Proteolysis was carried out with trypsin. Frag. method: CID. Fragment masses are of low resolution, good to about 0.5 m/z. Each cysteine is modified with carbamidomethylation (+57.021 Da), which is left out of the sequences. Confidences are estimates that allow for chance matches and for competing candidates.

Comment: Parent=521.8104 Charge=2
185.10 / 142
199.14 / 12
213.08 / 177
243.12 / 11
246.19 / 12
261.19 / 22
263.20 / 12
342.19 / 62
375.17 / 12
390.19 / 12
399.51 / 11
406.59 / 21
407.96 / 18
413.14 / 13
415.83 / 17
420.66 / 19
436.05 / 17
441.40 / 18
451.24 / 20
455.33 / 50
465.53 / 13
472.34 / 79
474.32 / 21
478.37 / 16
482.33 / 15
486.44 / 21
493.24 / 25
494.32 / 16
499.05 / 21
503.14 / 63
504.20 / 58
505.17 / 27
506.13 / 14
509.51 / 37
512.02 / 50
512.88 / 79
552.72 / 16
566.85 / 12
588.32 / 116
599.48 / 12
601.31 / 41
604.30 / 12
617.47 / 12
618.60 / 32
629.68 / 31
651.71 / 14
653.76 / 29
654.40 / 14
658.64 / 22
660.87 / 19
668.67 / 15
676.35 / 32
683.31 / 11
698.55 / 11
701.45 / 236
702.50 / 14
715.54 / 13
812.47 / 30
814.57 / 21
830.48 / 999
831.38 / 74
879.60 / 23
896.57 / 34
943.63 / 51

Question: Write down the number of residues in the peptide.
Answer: Residue count: 9.

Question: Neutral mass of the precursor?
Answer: Subtract 1.00728 from the m/z and multiply the result by 2: 1041.606 Da.

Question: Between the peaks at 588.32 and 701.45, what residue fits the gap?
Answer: Observed difference: 113.13. Matching residue: leucine or isoleucine (L/I). Residue mass: 113.08.

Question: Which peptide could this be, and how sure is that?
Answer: VLELNDLVK (0.99)

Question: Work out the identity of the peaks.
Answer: y7 (830.48), y6 (701.45), b2 (213.08), a2 (185.10), y5 (588.32), y8^2 (472.34), parent-18^2 (512.88), y7 iso1 (831.38), y8 (943.63), b4 (455.33), b8 (896.57), y7-18 (812.47), b8-17 (879.60), y4 (474.32), y6 iso1 (702.50)

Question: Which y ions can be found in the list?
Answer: y4, y5, y6, y7 and y8.